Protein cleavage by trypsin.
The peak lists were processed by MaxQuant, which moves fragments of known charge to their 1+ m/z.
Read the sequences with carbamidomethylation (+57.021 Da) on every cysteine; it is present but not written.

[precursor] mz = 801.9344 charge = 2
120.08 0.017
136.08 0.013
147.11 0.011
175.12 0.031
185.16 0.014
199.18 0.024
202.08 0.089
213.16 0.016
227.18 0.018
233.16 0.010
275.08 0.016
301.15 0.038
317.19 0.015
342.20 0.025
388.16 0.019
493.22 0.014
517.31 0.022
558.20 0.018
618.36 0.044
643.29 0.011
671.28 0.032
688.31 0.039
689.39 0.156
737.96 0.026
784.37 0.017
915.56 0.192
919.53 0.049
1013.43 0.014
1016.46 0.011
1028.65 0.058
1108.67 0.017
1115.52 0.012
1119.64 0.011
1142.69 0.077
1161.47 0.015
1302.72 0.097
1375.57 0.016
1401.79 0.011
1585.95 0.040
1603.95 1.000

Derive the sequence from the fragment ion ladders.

The precursor appears at m/z 801.9344 with charge 2+; its neutral mass is 1601.854 Da.

Stepping through the y ions from the C-terminus, beginning from water plus a proton (19.018):
y1 175.12: +156.10 = R
y3 317.19: +142.07 = maybe A + A
y5 517.31: +200.12 = a gap (could be L/I + S, or T + V, in either order)
y6 618.36: +101.05 = T
y7 689.39: +71.03 = A
y9 915.56: +226.17 = maybe L/I + L/I
y10 1028.65: +113.09 = L/I
y11 1142.69: +114.04 = N
y12 1302.72: +160.03 = C(+57.02)
y13 1401.79: +99.07 = V
From: last y ion; to: whole peptide (MH+); difference: 201.07 = a gap (could be N + S, in either order)

The b-ion series, read from the N-terminus, with a start of 1.007 (one proton):
b2 202.08: +201.07 = a gap (could be N + S, in either order)
b3 301.15: +99.07 = V
b? 688.31: +387.16 = an unread stretch

Sequence with mass gaps: [201.07]VCNL[226.17]AT[200.12][142.07]R. Mass does not tell L from I, so L stands for either.

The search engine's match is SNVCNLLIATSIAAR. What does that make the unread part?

SN weighs 201.075, for the gap of 201.07.
LI weighs 226.168, for the gap of 226.17.
SI weighs 200.116, for the gap of 200.12.
AA weighs 142.074, for the gap of 142.07.
Whole peptide: calculated 1601.856 Da, measured 1601.854.

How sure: almost certain
Explained peaks: y(9) at 915.56; y(7) at 689.39; y(12) at 1302.72; b(2) at 202.08; y(11) at 1142.69; y(10) at 1028.65; y(6) at 618.36; b(6) at 688.31; b(3) at 301.15; b(6)-NH3 at 671.28; y(1) at 175.12; y(5) at 517.31; internal CNL at 388.16; b(5)-NH3 at 558.20; b(7)-NH3 at 784.37; y(3) at 317.19; y(13) at 1401.79